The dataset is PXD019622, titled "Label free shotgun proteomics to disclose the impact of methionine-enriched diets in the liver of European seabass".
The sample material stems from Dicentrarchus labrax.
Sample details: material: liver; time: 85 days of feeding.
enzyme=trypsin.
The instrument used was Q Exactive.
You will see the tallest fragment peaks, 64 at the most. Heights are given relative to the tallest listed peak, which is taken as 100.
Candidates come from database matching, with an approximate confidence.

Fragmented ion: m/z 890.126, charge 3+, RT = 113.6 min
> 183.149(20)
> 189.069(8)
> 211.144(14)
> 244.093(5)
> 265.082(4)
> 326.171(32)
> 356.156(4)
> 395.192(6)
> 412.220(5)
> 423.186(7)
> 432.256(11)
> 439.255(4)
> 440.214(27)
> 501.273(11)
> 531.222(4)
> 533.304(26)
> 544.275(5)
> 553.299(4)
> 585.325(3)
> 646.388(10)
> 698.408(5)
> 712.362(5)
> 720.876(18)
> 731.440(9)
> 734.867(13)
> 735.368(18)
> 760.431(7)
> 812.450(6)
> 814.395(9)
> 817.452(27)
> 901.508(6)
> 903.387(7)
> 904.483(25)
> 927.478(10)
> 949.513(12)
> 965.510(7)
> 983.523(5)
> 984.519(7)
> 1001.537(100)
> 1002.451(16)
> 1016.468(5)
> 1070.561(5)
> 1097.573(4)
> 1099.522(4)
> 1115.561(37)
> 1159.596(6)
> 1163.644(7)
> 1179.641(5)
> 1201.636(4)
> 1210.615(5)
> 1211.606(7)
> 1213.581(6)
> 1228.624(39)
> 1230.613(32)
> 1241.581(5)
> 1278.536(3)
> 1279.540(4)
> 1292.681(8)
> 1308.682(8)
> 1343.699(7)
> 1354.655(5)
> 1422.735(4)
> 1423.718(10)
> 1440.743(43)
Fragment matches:
m/z 432.26: y4
m/z 533.30: y5 +T
m/z 646.39: y6 +I
m/z 760.43: y7 +N
m/z 817.45: y8 +G
m/z 904.48: y9 +S
m/z 1001.54: y10 +P
m/z 501.27: y10^2
m/z 1230.61: y12 +DN
m/z 1343.70: y13 +L
m/z 1440.74: y14 +P
m/z 720.88: y14^2
m/z 189.07: b2 +MG
m/z 531.22: b5 +LN[Deamidated]N
m/z 903.39: b8 +KDE
m/z 1002.45: b9 +V
m/z 1228.62: b11 +LL
m/z 983.52: y10-H2O
m/z 984.52: y10-NH3
m/z 1097.57: y11-H2O
m/z 1213.58: y12-NH3
m/z 1422.74: y14-H2O
m/z 1423.72: y14-NH3
m/z 712.36: y14-NH3^2
m/z 1210.62: b11-H2O
m/z 1211.61: b11-NH3
m/z 183.15: int LP-CO
m/z 211.14: int LP
m/z 326.17: int PLD
m/z 356.16: int NPSG
m/z 439.26: int LPLD
m/z 440.21: int PLDN
Possible sequences:
- MGLN[Deamidated]NKDEVLLPLDNPSGNITGTVR (confidence 0.50)
- MGLNN[Deamidated]KDEVLLPLDNPSGNITGTVR (confidence 0.45)
Same sequence; the site is what is uncertain.
Source protein: Uricase (uox, A0A8C4IAE6) | Residues: 268-292 | Species: Dicentrarchus labrax | Neutral mass: 2667.356 Da